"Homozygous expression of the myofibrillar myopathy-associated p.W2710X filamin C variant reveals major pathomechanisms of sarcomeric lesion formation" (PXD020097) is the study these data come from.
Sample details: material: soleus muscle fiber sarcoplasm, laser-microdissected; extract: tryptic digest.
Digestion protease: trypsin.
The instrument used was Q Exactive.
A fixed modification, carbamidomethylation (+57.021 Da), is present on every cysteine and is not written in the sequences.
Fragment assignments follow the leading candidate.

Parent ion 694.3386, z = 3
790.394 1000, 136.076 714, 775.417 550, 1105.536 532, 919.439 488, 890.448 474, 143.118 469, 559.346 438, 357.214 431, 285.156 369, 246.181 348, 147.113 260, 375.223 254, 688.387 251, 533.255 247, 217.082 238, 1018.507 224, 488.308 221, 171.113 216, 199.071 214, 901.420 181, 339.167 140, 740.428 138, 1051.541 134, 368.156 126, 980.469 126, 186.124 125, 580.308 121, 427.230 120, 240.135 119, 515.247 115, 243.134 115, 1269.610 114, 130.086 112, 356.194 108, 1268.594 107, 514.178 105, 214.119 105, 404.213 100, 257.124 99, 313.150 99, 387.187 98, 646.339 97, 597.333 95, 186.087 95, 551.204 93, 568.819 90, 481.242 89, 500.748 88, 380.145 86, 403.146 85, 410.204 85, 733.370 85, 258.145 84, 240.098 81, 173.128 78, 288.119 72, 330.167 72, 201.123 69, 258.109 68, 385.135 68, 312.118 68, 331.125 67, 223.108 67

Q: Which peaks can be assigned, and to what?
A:
147.113 y1+ +K
246.181 y2+ +V
375.223 y3+ +E
488.308 y4+ +I
559.346 y5+ +A
688.387 y6+ +E
775.417 y7+ +S
890.448 y8+ +D
1018.507 y9+ +Q
1105.536 y10+ +S
1268.594 y11+ +Y
171.113 b2+ +AV
285.156 b3+ +N
356.194 b4+ +A
427.230 b5+ +A
597.333 b7+ +GL
130.086 y1-NH3+
357.214 y3-H2O+
500.748 y9-H2O++
339.167 b4-NH3+
410.204 b5-NH3+
580.308 b7-NH3+
143.118 a2+
173.128 int(LS-CO)
186.087 int(NA)
186.124 int(VN-CO)
199.071 int(SE-H2O)
201.123 int(LS)
214.119 int(VN)
217.082 int(SE)
240.135 int(GLS-H2O)
243.134 int(IE)
257.124 int(NAA)
258.145 int(GLS)
288.119 int(SEA)
330.167 int(LSE)
331.125 int(SQD)
380.145 int(SEY)
387.187 int(GLSE)
403.146 int(DSEA)
136.076 Imm-Y

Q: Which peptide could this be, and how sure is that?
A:
* AVNAAGLSEYSQDSEAIEVK 99%